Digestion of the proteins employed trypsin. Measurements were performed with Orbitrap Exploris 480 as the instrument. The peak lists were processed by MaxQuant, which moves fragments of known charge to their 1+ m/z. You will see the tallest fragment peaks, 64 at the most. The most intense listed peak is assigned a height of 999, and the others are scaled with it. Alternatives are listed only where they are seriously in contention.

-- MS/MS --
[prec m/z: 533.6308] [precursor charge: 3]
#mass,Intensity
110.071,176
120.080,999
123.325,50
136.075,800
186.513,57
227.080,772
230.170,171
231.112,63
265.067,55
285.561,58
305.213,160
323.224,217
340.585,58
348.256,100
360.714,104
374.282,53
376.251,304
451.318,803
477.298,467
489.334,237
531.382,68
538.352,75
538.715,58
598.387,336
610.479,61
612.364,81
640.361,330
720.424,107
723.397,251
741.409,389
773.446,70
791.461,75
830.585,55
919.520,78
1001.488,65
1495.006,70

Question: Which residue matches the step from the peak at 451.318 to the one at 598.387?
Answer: The spacing comes out at 147.069. That corresponds to phenylalanine (F), residue mass 147.068.

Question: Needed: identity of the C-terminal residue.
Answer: Lysine (K)

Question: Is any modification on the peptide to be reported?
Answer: Yes, the peptide has a TMTpro tag on the N-terminus and a TMTpro tag on K8.

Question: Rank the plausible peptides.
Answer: [TMTpro]-ATYTMEFK[TMTpro]
Posterior probability: 0.99

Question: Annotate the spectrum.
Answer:
F immonium: 120.080
y1: 451.318
Y immonium: 136.075
b2: 477.298
b4: 741.409
y2: 598.387
b3: 640.361
b1: 376.251
b4-H2O: 723.397
cleaved tag: 305.213
a1: 348.256
a3: 612.364
b6: 1001.488

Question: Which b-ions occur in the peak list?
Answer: b1, b2, b3, b4 and b6.